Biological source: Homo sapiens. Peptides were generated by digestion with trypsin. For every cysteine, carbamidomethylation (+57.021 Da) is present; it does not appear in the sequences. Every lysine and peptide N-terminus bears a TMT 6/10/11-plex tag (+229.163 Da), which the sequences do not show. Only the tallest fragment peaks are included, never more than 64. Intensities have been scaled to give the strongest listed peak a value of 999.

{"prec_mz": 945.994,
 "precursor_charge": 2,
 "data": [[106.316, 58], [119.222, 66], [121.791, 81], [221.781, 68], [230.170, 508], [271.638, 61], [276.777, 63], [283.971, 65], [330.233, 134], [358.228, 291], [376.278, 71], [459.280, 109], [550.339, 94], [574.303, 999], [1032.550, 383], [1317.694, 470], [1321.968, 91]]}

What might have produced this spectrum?
#1 QTDPSTPQQESSK	0.99

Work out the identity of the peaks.
574.303 b3
230.170 whole tag
1317.694 y10
1032.550 y7
358.228 b1
330.233 a1
459.280 b2
550.339 y3
376.278 y1

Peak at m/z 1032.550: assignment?
m/z 1032.550 is assigned as y7, that is, the last 7 residues (PQQESSK), charge 1+.

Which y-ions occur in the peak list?
y1, y3, y7 and y10.

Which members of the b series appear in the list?
b1, b2 and b3.

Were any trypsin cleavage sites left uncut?
Zero missed sites.